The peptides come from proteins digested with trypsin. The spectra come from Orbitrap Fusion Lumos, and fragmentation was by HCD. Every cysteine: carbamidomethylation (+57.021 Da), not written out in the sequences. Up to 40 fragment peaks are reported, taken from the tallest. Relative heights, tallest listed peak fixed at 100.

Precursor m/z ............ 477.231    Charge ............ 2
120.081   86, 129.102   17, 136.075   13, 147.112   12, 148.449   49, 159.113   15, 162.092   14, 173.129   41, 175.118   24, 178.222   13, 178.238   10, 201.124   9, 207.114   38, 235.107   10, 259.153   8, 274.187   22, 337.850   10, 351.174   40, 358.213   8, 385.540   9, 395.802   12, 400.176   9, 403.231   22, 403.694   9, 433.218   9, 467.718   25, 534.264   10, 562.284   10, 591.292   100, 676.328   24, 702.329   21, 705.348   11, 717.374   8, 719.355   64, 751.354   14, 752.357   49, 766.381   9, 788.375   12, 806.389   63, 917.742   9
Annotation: 175.12 (y1 +R), 274.19 (y2 +V), 403.23 (y3 +E), 534.26 (y4 +M), 591.29 (y5 +G), 719.36 (y6 +Q), 806.39 (y7 +S), 403.69 (y7(2+)), 235.11 (b2 +FS), 702.33 (y6-NH3), 351.17 (y6-H2O(2+)), 788.38 (y7-H2O), 207.11 (a2), 120.08 (immonium F)
Call: FSQGMEVR (very high)
Share of listed intensity explained: 56%
Bond coverage: 7 of 7
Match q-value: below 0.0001
Order taken from the database: none